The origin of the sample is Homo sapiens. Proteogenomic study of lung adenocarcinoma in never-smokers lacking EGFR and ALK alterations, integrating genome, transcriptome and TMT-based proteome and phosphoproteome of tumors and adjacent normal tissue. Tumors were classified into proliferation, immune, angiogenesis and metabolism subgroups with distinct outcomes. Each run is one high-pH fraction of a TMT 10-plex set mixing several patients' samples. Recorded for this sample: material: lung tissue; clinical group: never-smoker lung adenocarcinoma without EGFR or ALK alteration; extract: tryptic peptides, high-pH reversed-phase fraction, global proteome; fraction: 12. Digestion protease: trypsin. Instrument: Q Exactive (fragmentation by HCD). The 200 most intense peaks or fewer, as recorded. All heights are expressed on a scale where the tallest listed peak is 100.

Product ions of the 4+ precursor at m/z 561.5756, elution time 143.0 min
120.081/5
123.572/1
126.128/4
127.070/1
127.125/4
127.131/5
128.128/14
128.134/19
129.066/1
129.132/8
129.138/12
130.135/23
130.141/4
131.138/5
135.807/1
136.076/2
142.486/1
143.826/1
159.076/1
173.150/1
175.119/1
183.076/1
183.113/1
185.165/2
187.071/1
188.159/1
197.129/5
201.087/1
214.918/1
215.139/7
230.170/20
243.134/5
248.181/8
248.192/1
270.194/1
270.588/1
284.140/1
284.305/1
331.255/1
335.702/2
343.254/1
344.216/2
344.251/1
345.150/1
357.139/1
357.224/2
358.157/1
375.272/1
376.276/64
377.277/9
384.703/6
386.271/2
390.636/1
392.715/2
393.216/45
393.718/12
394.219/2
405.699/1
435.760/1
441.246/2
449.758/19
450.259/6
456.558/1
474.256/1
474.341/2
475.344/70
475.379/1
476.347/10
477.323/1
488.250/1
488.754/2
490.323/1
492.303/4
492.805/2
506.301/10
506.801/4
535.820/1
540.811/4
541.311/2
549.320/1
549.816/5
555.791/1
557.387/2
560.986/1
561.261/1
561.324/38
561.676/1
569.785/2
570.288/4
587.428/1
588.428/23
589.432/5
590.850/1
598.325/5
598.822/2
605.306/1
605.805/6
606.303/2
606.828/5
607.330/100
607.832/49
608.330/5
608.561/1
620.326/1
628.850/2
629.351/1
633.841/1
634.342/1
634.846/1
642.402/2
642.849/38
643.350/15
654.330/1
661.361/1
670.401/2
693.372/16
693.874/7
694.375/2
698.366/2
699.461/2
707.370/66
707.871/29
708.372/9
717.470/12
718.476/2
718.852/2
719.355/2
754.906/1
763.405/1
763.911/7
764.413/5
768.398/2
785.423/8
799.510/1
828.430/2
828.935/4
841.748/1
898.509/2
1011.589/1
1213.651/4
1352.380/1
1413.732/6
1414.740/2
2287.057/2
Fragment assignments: 376.276 = y1; 475.344 = y2; 588.428 = y3; 717.470 = y4; 386.271 = b1; 670.401 = b3; 335.702 = b3^2; 785.423 = b4; 393.216 = b4^2; 898.509 = b5; 449.758 = b5^2; 1011.589 = b6; 506.301 = b6^2; 549.816 = b7^2; 1213.651 = b8; 607.330 = b8^2; 642.849 = b9^2; 1413.732 = b10; 707.370 = b10^2; 763.911 = b11^2; 828.430 = b12^2; 699.461 = y4-H2O; 768.398 = b4-NH3; 384.703 = b4-NH3^2; 441.246 = b5-NH3^2; 540.811 = b7-H2O^2; 598.325 = b8-H2O^2; 633.841 = b9-H2O^2; 698.366 = b10-H2O^2; 754.906 = b11-H2O^2; 642.402 = a3; 159.076 = int DA-CO; 183.076 = int AE-H2O; 187.071 = int DA; 201.087 = int AE; 215.139 = int EI-CO; 243.134 = int EI; 120.081 = imm F; 230.170 = whole tag; 126.128 = tag reporter; 127.125 = tag reporter; 127.131 = tag reporter; 128.128 = tag reporter; 128.134 = tag reporter; 129.132 = tag reporter; 129.138 = tag reporter; 130.135 = tag reporter; 130.141 = tag reporter; 131.138 = tag reporter; 377.277 = y1+i; 393.718 = b4^2+i; 394.219 = b4^2+2i; 450.259 = b5^2+i; 476.347 = y2+i; 506.801 = b6^2+i; 541.311 = b7-H2O^2+i; 589.432 = y3+i; 598.822 = b8-H2O^2+i; 607.832 = b8^2+i; 608.330 = b8^2+2i; 634.342 = b9-H2O^2+i; 634.846 = b9-H2O^2+2i; 643.350 = b9^2+i; 707.871 = b10^2+i; 708.372 = b10^2+2i; 718.476 = y4+i; 764.413 = b11^2+i; 828.935 = b12^2+i; 1414.740 = b10+i
Match: [TMT6plex]-RFHDIISDAEIEIVK[TMT6plex] [high]
Calculated mass: 2242.2727 Da; Precursor error: +0.3 ppm; Backbone bonds with an ion: 13 of 14; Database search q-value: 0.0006; Precursor neutral mass: 2242.273 Da; Peptide ends: one end was not made by the enzyme; Residues whose order the peaks leave open: F2-H3